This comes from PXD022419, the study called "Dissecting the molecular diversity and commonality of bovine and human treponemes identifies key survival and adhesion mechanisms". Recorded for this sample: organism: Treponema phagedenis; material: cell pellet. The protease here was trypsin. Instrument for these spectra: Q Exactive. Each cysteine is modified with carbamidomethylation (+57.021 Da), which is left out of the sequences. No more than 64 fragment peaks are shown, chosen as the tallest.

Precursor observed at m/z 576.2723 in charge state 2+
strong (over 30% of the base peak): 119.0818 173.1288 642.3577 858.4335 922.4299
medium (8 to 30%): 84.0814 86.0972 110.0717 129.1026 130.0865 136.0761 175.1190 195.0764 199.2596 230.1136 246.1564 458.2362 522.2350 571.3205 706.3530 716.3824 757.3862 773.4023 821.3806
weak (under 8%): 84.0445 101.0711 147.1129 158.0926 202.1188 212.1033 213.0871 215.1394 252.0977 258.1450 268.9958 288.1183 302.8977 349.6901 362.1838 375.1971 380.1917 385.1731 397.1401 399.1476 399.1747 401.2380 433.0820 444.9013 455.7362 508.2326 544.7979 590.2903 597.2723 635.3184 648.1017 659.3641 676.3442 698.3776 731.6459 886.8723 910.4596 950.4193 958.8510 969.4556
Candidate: TQTDAIM(+15.99)EAR, probability 99%
Modified residues: oxidation on M7
Theoretical neutral mass: 1150.5288 Da
Precursor error: +1.0 ppm
Share of listed intensity explained: 54%
Bonds covered: 8 of 9
Source protein: Methyl-accepting chemotaxis protein (FUT82_16140, A0A0B7GWI5)
Measured neutral mass: 1150.530 Da
Order not shown by the fragments: T1-Q2
What each peak is:
  858.4335 y8-CH4SO
  922.4299 y8
  642.3577 y6-CH4SO
  757.3862 y7-CH4SO
  230.1136 b2
  175.1190 y1
  821.3806 y7
  522.2350 y4
  86.0972 L/I immonium
  246.1564 y2
  571.3205 y5-CH4SO
  706.3530 y6
  458.2362 y4-CH4SO
  84.0445 E-H2O immonium
  212.1033 b2-H2O
  213.0871 b2-NH3
  101.0711 Q immonium
  635.3184 y5
  158.0926 y1-NH3
  202.1188 a2
  375.1971 y3
  288.1183 TDA internal